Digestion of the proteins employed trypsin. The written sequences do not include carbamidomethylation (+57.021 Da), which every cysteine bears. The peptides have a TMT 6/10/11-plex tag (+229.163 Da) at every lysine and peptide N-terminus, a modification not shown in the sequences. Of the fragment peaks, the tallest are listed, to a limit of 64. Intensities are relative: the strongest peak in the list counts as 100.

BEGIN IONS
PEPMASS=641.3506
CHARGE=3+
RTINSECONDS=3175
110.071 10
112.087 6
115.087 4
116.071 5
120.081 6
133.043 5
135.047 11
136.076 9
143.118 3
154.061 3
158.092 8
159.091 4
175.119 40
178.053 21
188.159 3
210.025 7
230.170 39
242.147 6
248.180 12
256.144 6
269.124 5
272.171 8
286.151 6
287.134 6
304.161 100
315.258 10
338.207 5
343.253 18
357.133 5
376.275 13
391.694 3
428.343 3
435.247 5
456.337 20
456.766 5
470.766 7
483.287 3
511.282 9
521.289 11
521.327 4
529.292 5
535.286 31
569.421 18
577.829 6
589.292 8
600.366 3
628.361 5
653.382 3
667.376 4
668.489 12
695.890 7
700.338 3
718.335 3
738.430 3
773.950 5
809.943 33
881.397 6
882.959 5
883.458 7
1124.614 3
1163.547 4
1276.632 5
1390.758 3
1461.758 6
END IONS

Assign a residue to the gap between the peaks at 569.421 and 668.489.
The observed gap, 99.068, agrees with the residue mass of valine (V), 99.068.

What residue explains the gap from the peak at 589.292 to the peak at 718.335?
The gap equals 129.043 and corresponds to glutamate (E), which has a residue mass of 129.043.

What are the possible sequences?
LILVCGRYEGIDER
Chance of being right: 0.99
Runners-up: none

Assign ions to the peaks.
y2+ 304.161 | y1+ 175.119 | cleaved tag 230.170 | b12++ 809.943 | b2+ 456.337 | b1+ 343.253 | b3+ 569.421 | b4+ 668.489 | a1+ 315.258 | imm Y 136.076 | y1-NH3+ 158.092 | y5+ 589.292 | b10++ 695.890 | imm R-NH3 112.087 | y2-NH3+ 287.134 | y2-H2O+ 286.151 | y7+ 881.397 | imm C(cam) 133.043 | b7++ 521.327 | b9++ 667.376 | b10+ 1390.758 | y6+ 718.335 | a2+ 428.343

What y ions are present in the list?
y1, y2, y5, y6 and y7.

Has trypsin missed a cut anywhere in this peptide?
Missed sites: 1, after R7.